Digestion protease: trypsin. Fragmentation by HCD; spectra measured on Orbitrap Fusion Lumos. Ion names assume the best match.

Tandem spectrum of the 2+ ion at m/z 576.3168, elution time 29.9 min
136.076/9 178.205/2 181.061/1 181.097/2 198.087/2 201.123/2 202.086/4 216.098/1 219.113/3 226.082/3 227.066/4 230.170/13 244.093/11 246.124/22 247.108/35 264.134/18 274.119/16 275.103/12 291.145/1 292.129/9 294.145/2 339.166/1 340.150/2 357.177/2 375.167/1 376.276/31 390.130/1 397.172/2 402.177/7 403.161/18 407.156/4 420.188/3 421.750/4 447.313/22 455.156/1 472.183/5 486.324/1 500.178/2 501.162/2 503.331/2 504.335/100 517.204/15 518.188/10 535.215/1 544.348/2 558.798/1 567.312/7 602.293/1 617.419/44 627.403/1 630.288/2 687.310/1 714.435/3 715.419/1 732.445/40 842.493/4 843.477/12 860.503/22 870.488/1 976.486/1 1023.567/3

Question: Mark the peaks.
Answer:
mz,ion
376.28,y1 +K[+229.1629]
447.31,y2 +A
504.34,y3 +G
617.42,y4 +L
732.45,y5 +D
860.50,y6 +Q
1023.57,y7 +Y
292.13,b2 +QY
420.19,b3 +Q
535.22,b4 +D
486.32,y3-H2O
714.44,y5-H2O
715.42,y5-NH3
842.49,y6-H2O
843.48,y6-NH3
421.75,y6-H2O^2
274.12,b2-H2O
275.10,b2-NH3
402.18,b3-H2O
403.16,b3-NH3
517.20,b4-H2O
518.19,b4-NH3
630.29,b5-H2O
687.31,b6-H2O
264.13,a2
567.31,precursor-H2O^2
216.10,int(QD-CO)
244.09,int(QD)
357.18,int(QDL)
407.16,int(YQD)
136.08,immonium Y
230.17,intact tag

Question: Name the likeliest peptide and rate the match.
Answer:
* QYQDLGAK[+229.1629] (0.99)

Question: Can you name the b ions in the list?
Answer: b2, b3 and b4.

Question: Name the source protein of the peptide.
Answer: Mitochondrial inner membrane m-AAA protease component AFG3L1 (Afg3l1, Q920A7), residues 324 to 331 (shared; other genes: 1).

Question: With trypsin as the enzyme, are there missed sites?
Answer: None.